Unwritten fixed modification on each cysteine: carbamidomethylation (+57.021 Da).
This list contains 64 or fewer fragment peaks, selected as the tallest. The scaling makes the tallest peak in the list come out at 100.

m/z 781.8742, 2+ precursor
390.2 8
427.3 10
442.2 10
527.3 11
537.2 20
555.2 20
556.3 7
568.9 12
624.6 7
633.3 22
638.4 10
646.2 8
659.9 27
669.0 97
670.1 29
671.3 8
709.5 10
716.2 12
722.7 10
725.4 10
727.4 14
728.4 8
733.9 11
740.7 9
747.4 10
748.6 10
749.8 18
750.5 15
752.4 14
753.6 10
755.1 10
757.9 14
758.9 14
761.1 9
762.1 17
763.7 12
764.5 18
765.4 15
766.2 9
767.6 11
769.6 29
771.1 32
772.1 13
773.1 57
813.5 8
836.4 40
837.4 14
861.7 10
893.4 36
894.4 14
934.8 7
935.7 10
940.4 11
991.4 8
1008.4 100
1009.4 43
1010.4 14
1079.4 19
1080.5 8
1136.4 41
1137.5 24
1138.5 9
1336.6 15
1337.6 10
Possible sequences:
1. IIAEGAN[Deamidated]GPTTM[Oxidation]GADK (prob. 99%)
Modifications: deamidation on N7 and oxidation on M12
Formula: C64H107N17O26S
Share of listed intensity explained: 58%
Neutral mass: 1561.734 Da
Fragment matches: 1008.4 y10, 669.0 y14^2, 773.1 parent-18^2, 1009.4 y10 M+1, 1136.4 y12, 836.4 y8, 893.4 y9, 1137.5 y12 M+1, 633.3 y13^2, 555.2 b6, 537.2 y5, 1079.4 y11, 1336.6 y14, 894.4 y9 M+1, 727.4 b8, 837.4 y8 M+1, 568.9 y12^2, 527.3 a6, 427.3 b4, 1337.6 y14 M+1, 638.4 y6, 725.4 y15^2, 390.2 y4, 991.4 y10-17, 728.4 b8 M+1, 1080.5 y11 M+1, 556.3 b6 M+1

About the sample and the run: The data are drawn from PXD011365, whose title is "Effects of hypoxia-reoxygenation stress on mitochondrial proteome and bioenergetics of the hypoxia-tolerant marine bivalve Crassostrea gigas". The specimen is from Magallana gigas. Recorded for this sample: material: gill mitochondria; extract: phosphoprotein-enriched mitochondrial proteins. Digestion: trypsin. Fragment masses are of low resolution, good to about 0.5 m/z.